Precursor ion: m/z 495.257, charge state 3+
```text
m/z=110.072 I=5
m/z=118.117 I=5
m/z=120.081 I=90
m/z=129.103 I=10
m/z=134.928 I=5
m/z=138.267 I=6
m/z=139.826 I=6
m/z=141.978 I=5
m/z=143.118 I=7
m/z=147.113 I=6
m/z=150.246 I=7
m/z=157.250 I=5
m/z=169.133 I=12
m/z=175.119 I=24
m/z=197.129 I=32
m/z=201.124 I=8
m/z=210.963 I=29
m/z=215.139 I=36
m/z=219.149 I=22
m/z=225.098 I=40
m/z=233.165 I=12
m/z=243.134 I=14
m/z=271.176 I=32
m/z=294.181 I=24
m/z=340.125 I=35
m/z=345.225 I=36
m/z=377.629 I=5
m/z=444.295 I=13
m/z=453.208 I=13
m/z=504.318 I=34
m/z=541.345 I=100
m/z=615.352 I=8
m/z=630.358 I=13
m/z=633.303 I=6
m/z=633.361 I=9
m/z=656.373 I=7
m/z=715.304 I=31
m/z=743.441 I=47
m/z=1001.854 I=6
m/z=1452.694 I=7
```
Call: SHDLFDIDPVVAR, secure
Mods: none | Chemical formula: C66H102N18O21 | Matched intensity: 58% | Measured neutral mass: 1482.749 Da | Residues whose order the peaks leave open: S1-H2, F5-D6, V11-A12
Interpreted peaks:
175.119	y1
345.225	y3
444.295	y4
541.345	y5
271.176	y5 2+
656.373	y6
225.098	b2
340.125	b3
453.208	b4
715.304	b6
169.133	PV-CO internal
197.129	PV internal
110.072	imm(H)
120.081	imm(F)

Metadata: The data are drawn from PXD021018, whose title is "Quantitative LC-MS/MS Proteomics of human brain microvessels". Derived from Homo sapiens. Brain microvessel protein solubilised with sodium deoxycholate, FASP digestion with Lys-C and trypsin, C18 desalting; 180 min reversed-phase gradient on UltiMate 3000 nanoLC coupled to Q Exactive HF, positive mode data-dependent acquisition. Sample conditions: material: brain microvessels; extract: tryptic peptides (FASP). Peptides were generated by digestion with trypsin. The spectra come from Q Exactive HF, and fragmentation was by HCD.